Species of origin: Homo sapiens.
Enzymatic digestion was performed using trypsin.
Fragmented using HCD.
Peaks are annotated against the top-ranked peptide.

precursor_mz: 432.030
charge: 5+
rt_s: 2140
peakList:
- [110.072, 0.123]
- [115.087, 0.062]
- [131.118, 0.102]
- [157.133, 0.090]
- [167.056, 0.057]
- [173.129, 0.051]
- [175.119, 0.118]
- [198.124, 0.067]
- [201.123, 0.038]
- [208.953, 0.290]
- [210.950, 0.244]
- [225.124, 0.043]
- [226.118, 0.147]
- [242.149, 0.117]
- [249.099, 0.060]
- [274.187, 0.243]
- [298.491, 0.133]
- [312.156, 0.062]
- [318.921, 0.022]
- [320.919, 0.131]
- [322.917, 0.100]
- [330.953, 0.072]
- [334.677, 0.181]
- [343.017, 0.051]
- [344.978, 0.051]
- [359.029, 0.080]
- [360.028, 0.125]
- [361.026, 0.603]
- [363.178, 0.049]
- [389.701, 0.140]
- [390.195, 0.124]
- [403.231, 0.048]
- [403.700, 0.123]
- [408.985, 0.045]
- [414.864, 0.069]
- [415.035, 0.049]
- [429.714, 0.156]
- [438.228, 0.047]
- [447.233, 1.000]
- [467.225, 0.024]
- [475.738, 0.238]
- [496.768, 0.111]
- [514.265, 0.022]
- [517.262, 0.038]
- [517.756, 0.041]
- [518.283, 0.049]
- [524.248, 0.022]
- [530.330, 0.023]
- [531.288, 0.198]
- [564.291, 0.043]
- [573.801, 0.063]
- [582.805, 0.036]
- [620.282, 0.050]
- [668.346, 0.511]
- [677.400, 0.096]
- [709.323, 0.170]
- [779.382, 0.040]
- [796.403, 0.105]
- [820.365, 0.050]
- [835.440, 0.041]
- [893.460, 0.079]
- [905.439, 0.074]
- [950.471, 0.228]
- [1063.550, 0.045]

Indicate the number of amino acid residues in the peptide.
Peptide length = 19 residues.

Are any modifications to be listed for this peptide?
None to report.

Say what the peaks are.
y1 +R 175.12
y2 +V 274.19
y3 +E 403.23
y4 +Q 531.29
y5 +H 668.35
y5(2+) 334.68
y6 +Q 796.40
y7 +P 893.46
y7(2+) 447.23
y7(3+) 298.49
y8(2+) +V 496.77
b2 +LQ 242.15
b5 +NAH 564.29
b8 +TGL 835.44
b9 +D 950.47
b9(2+) 475.74
b10 +L 1063.55
b11(2+) +T 582.81
y4-NH3 514.27
y6-NH3 779.38
y6-H2O(2+) 389.70
y6-NH3(2+) 390.20
y7-H2O(2+) 438.23
b2-NH3 225.12
b9-NH3(2+) 467.23
b11-H2O(2+) 573.80
internal TV-CO 173.13
internal PQ-CO 198.12
internal TV 201.12
internal PQ 226.12
internal PQH 363.18
internal PQHQE 620.28
H immonium 110.07

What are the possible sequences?
LQNAHTGLDLTVPQHQEVR
Posterior probability: 0.99

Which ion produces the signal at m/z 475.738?
It is b9(2+) at m/z 475.738: the first 9 residues (LQNAHTGLD), charge 2+.